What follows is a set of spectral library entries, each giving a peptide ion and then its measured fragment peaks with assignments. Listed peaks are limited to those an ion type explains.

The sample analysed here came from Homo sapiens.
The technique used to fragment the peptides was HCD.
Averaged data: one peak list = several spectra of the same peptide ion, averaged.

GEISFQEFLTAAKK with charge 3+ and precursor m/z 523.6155
```
120.081 100 [F immonium]
129.102 50 [y1-18]
147.113 14 [y1]
159.077 65 [a2]
187.071 47 [b2]
200.140 16 [AK internal]
207.113 50 [SF-28 internal]
235.108 17 [SF internal]
258.108 15 [QE internal]
275.207 15 [y2]
276.132 12 [FQ internal]
346.245 12 [y3]
417.282 18 [y4]
518.332 29 [y5]
631.416 25 [y6]
778.481 23 [y7]
907.523 37 [y8]
1035.584 16 [y9]
```
Confidence in the match: confident

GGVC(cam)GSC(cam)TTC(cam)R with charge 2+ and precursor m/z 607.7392
```
133.043 48 [C(cam) immonium]
175.119 20 [y1]
214.119 18 [b3]
305.092 9 [C(cam)GS internal]
335.151 17 [y2]
436.197 10 [y3]
492.180 12 [y8-18(2+)]
501.185 19 [y8(2+)]
537.248 20 [y4]
697.279 29 [y5]
784.310 29 [y6]
841.333 100 [y7]
1001.364 66 [y8]
```
Confidence in the match: confident

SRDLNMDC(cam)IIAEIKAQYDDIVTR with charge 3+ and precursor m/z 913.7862
```
102.055 6 [E immonium]
133.044 11 [C(cam) immonium]
175.120 18 [y1]
185.129 7 [IA internal]
201.088 11 [AE internal]
228.135 5 [LN internal]
242.187 16 [IK internal]
244.141 6 [b2]
276.168 8 [y2]
314.172 13 [IAE internal]
342.142 5 [b3-17]
359.169 9 [b3]
375.236 11 [y3]
416.686 9 [b7(2+)]
488.321 43 [y4]
496.702 16 [b8(2+)]
544.732 6 [b9-17(2+)]
553.244 16 [b9(2+)]
586.295 9 [b5]
596.304 5 [y10-17(2+)]
603.348 34 [y5]
604.819 35 [y10(2+)]
609.785 10 [b10(2+)]
645.303 9 [b11(2+)]
661.362 15 [y11(2+)]
709.826 6 [b12(2+)]
717.333 9 [b6]
718.378 19 [y6]
761.403 7 [y13(2+)]
832.365 37 [b7]
856.931 9 [b15-18(2+)]
857.430 12 [b15-18(2+) M+1]
865.934 23 [b15(2+)]
881.439 41 [y7]
908.119 12 [prec-17(3+)]
929.967 7 [b16(2+)]
930.462 9 [b16(2+) M+1]
992.388 34 [b8]
1009.498 45 [y8]
1077.480 11 [a9]
1080.535 100 [y9]
1105.479 45 [b9]
1190.560 5 [a10]
1208.630 37 [y10]
1218.564 14 [b10]
1289.604 7 [b11]
1290.606 7 [b11 M+1]
1321.721 6 [y11]
1322.719 6 [y11 M+1]
1418.644 7 [b12]
```
Confidence in the match: confident

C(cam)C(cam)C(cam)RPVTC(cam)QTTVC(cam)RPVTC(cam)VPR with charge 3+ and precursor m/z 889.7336
```
112.087 14 [R-17 immonium]
133.043 30 [a1]
175.119 36 [y1]
255.146 49 [y2-17]
272.172 22 [y2]
321.069 27 [b2]
611.734 14 [b9(2+)]
632.320 11 [y5]
637.201 27 [b4]
662.257 11 [b10(2+)]
703.774 17 [b11-18(2+)]
828.440 69 [y7]
833.321 11 [b6]
883.730 22 [prec-18(3+)]
884.061 83 [prec-17(3+)]
917.940 22 [y15(2+)]
920.381 28 [b14(2+)]
1016.000 100 [y17(2+)]
1127.545 22 [y9-17]
1148.986 18 [b18(2+)]
1165.552 20 [y19-17(2+)]
1198.510 21 [b19(2+)]
```
Confidence in the match: confident

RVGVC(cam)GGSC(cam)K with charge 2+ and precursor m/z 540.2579
```
112.087 4 [R-17 immonium]
129.102 100 [y1-18]
130.086 26 [y1-17]
133.043 35 [C(cam) immonium]
147.113 47 [y1]
157.097 73 [VG internal]
256.177 2 [b2]
289.133 11 [y2-18]
290.117 8 [y2-17]
307.143 55 [y2]
343.673 2 [b7(2+)]
376.166 5 [y3-18]
378.185 3 [b8-18(2+)]
384.272 4 [a4]
387.191 3 [b8(2+)]
394.176 17 [y3]
412.267 11 [b4]
451.197 16 [y4]
508.219 67 [y5]
531.253 18 [prec-18(2+)]
531.747 27 [prec-17(2+)]
572.298 9 [b5]
601.317 39 [a6]
629.320 5 [b6]
668.252 5 [y6]
686.341 13 [b7]
745.378 11 [a8]
755.362 7 [b8-18]
773.373 27 [b8]
824.340 3 [y8]
905.408 12 [a9]
923.406 2 [y9]
933.403 18 [b9]
```
Confidence in the match: confident